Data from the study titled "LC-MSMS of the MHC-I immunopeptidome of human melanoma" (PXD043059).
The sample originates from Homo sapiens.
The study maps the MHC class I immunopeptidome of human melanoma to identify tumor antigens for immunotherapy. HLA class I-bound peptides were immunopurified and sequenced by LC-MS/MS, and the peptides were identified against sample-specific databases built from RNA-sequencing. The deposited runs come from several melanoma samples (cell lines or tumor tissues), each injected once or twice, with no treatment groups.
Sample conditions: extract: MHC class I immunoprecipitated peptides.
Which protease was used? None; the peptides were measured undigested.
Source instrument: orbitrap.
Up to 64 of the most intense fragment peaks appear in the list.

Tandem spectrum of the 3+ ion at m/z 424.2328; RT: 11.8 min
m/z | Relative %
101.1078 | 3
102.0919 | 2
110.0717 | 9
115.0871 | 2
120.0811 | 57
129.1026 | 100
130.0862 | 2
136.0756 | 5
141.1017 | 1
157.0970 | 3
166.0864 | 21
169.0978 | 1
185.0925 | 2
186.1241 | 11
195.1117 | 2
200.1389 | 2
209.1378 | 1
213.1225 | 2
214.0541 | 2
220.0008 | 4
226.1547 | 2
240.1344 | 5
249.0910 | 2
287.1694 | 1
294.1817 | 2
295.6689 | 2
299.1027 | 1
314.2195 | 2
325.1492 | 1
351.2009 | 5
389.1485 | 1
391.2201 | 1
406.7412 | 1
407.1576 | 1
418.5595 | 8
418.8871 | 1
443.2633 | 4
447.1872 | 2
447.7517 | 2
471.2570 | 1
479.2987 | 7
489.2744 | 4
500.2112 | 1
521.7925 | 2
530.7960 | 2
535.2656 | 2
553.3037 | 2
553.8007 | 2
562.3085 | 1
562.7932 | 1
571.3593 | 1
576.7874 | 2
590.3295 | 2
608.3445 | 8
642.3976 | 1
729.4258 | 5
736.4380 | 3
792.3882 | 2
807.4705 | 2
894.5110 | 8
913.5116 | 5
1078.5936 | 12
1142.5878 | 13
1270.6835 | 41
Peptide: KTM[Oxidation]SAKEKGKF (99%)
Mods: oxidation on M3 | Molecular formula: C55H95N15O17S | Theoretical neutral mass: 1269.6751 Da | Share of listed intensity explained: 53%
Peak labels:
  101.11 a1
  120.08 Imm-F
  166.09 y1
  213.12 b2-NH3
  287.17 int SAK
  294.18 y2
  295.67 y5-H2O++
  314.22 int KGK
  351.20 y3
  407.16 int TM[Oxidation]SA
  418.56 prec-NH3+++
  443.26 int KEKG
  447.19 b4-NH3
  447.75 y8++
  471.26 b5-CH4SO
  479.30 y4
  553.30 b10++
  562.79 y10-H2O++
  590.33 y5-H2O
  608.34 y5
  736.44 y6
  792.39 b7
  807.47 y7
  894.51 y8
  913.51 b9-CH4SO
  1078.59 y10-CH4SO
  1142.59 y10
  1270.68 prec